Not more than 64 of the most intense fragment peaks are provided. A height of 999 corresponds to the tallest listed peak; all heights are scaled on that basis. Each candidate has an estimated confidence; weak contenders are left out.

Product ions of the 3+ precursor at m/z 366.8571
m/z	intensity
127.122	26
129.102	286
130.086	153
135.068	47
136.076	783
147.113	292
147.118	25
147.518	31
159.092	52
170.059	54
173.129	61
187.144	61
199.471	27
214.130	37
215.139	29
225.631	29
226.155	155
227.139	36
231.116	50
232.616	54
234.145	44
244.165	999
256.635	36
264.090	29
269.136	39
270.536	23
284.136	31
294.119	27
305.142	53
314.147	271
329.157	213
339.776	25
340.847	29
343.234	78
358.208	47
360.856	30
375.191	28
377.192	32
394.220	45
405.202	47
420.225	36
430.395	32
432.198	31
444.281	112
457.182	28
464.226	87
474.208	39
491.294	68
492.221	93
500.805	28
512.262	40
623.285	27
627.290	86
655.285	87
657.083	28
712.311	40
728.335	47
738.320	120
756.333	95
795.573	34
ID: DGRYYTVPK
Confidence: confident
Competing matches: nothing close
PTMs: none | Cleavages seen: 6 of 8 | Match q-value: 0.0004 | Taxon: Trichoplusia ni | Stretches of unproven order: D1-R3
Annotated peaks: 244.165 y2+ | 136.076 Y immonium | 147.113 y1+ | 129.102 y1-H2O+ | 329.157 b3+ | 226.155 y2-H2O+ | 130.086 y1-NH3+ | 738.320 b6-H2O+ | 444.281 y4+ | 756.333 b6+ | 492.221 b4+ | 655.285 b5+ | 464.226 a4+ | 627.290 a5+ | 343.234 y3+ | 728.335 a6+ | 474.208 b4-H2O+ | 214.130 y4-NH3++ | 227.139 y2-NH3+ | 377.192 y6-NH3++ | 360.856 prec-H2O+++

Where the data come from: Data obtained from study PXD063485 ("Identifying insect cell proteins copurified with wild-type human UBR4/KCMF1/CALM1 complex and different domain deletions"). organism=Trichoplusia ni. Sample details: strain: High Five cells; material: purified recombinant human UBR4/KCMF1/CALM1 complex with copurified insect proteins; extract: HisTrap affinity and size-exclusion purification. Digestion: trypsin. Instrument and fragmentation method: Orbitrap Exploris 480, HCD.